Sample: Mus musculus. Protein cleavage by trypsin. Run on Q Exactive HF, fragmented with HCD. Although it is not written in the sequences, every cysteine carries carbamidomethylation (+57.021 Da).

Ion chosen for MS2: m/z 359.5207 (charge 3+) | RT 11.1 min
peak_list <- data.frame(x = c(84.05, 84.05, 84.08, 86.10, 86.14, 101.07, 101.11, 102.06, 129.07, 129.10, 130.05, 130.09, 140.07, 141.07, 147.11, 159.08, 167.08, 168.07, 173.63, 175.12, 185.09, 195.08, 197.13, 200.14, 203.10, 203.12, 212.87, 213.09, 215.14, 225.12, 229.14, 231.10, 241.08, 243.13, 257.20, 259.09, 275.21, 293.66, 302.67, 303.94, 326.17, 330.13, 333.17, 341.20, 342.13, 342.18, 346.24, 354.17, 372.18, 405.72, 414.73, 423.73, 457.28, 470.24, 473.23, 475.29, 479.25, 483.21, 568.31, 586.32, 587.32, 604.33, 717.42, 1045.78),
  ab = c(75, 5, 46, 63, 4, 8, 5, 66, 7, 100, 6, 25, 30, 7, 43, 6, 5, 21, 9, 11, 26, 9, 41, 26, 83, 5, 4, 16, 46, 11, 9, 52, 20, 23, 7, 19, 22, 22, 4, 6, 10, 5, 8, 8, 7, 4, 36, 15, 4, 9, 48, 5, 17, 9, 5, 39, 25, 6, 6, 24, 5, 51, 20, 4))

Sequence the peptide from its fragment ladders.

For precursor m/z 359.5207 and charge 3+: neutral mass 1075.540 Da.

In the y series, reading runs from the C-terminus and begins at water plus a proton (19.018):
y1 147.11: +128.09 = K
y2 275.21: +128.10 = K
y3 346.24: +71.03 = A
y4 475.29: +129.05 = E
y5 604.33: +129.04 = E
y6 717.42: +113.09 = L/I
The whole peptide (MH+) lies 359.13 above the last y ion, matching unidentified residues

Start at 1.007 (a proton) and follow the b series from the N-terminus:
b2 231.10: +230.09 = a gap that fits E + T, or M + V (order open)
b4 473.23: +242.13 = a gap that fits E + L/I, or K + N (order open)

From b 231.10, y 717.42 and the neutral mass: 129.03 = E

These singly charged ions give only part of the sequence: [gap 230.09]ELEEAKK. Mass does not tell L from I, so L stands for either.

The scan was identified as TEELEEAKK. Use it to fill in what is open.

230.09 = TE (calculated 230.090)
Total: 1075.540 Da calculated, 1075.540 Da from the precursor.

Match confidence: very strong
Annotated peaks:
ion	m/z
immonium E-18	84.05
immonium K-17	84.08
immonium L/I	86.10
immonium K	101.11
immonium E	102.06
y1-18	129.10
y1-17	130.09
y1	147.11
y3(2+)	173.63
AK internal	200.14
a2	203.10
b2-18	213.09
EL-28 internal	215.14
EL-18 internal	225.12
y4-18(2+)	229.14
b2	231.10
EE-18 internal	241.08
EL internal	243.13
y2-18	257.20
EE internal	259.09
y2	275.21
y5-18(2+)	293.66
y5(2+)	302.67
EEA internal	330.13
b3-18	342.13
y3	346.24
EEL-18 internal	354.17
EEL internal	372.18
y7-18(2+)	414.73
y7(2+)	423.73
y4-18	457.28
b4	473.23
y4	475.29
y8-18(2+)	479.25
y5-18	586.32
y5	604.33
y6	717.42